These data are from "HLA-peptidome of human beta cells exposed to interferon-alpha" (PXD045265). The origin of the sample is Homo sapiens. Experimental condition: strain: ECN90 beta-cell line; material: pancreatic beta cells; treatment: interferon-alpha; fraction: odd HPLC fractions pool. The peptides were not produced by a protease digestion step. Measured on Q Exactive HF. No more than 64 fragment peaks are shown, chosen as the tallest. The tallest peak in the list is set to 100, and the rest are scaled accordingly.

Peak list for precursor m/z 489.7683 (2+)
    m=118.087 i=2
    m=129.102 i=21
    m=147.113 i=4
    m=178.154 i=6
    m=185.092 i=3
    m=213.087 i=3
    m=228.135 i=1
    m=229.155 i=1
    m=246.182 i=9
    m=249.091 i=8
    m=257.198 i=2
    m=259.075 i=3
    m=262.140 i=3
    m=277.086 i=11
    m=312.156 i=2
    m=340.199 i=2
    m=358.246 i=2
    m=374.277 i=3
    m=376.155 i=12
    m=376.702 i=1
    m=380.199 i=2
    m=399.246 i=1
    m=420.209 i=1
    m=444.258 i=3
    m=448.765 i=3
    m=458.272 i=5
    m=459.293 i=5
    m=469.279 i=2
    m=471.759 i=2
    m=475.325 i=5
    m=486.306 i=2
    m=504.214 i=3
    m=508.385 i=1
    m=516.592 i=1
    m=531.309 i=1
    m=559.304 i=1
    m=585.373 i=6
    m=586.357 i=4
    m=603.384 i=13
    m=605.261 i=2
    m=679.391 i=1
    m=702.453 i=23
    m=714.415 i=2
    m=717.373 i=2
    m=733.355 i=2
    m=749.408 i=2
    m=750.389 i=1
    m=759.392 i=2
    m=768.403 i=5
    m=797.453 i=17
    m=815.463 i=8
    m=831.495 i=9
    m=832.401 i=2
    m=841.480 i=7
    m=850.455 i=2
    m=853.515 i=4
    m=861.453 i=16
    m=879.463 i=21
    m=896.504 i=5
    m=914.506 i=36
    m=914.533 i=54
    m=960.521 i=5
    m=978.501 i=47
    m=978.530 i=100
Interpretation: M[Oxidation]EVQTKKV, 0.99
PTMs: oxidation on M1; Mass error: +0.5 ppm; Intensity explained: 48%; Backbone bonds with an ion: 7 of 7; From protein: Transcription factor 4 (TCF4, P15884); Position in protein: 166-173
Identified fragments:
y1	118.087
b2-CH4SO	213.087
y2-NH3	229.155
y2	246.182
a2	249.091
b2-H2O	259.075
b2	277.086
b3-CH4SO	312.156
TKK internal	358.246
y3	374.277
b3	376.155
y4	475.325
QTKK internal	486.306
b4	504.214
y5-H2O	585.373
y5-NH3	586.357
y5	603.384
b5	605.261
y6	702.453
b6	733.355
b7-CH4SO	797.453
y7	831.495
b7	861.453
precursor	978.530